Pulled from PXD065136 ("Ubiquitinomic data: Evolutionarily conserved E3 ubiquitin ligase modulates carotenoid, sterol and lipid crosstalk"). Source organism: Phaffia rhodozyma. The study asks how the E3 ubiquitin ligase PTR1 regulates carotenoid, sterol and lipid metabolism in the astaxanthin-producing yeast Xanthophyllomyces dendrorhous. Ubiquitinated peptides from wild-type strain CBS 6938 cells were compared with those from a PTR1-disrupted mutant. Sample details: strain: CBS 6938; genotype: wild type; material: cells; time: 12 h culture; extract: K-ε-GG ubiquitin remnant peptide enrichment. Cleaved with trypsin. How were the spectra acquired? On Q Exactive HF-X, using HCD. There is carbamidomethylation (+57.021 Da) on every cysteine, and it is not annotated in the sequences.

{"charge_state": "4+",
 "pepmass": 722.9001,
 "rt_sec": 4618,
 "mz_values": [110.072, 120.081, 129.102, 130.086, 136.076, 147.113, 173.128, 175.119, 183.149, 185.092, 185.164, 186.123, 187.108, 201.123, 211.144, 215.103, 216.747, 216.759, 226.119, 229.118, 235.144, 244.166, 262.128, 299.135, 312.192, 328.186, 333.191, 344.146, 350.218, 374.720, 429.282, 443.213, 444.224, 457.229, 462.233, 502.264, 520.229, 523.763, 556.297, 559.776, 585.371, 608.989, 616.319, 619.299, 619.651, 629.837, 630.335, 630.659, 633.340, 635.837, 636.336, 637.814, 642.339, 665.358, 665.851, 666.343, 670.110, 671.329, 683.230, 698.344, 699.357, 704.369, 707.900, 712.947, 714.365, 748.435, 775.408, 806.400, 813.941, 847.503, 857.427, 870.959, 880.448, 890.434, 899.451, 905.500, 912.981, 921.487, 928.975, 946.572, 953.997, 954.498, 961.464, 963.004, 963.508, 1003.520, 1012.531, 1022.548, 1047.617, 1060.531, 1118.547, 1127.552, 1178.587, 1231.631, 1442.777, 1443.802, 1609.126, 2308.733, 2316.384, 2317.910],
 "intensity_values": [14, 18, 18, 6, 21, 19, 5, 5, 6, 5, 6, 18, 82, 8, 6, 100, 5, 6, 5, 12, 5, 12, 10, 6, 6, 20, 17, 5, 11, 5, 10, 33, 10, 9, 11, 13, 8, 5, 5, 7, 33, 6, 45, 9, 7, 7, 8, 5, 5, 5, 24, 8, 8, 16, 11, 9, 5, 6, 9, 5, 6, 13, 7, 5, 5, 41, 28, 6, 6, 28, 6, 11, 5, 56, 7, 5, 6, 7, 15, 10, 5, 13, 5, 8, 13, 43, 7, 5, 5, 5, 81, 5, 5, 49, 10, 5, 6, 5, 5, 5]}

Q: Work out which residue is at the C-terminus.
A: K, lysine.

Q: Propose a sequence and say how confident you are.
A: VLHFQTPQVHAALPSNTTVVYGVGKPK (confidence 0.99)

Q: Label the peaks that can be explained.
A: 110.072 H immonium; 120.081 F immonium; 129.102 y1-H2O; 130.086 y1-NH3; 136.076 Y immonium; 147.113 y1; 185.164 a2; 244.166 y2; 299.135 internal-PSN; 350.218 b3; 374.720 y7++; 429.282 y4; 585.371 y6; 629.837 b11++; 630.335 b11++ M+1; 665.358 b12++; 748.435 y7; 813.941 b15++; 847.503 y8; 870.959 b16++; 912.981 b17-NH3++; 921.487 b17++; 946.572 y9; 963.004 b18-H2O++; 963.508 b18-H2O++ M+1; 1012.531 b19-H2O++; 1047.617 y10; 1442.777 b13

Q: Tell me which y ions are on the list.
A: y1, y2, y4, y6, y7, y8, y9 and y10.

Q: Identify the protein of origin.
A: Nascent polypeptide-associated complex subunit beta (A0A0F7SK58), residues 67 to 93.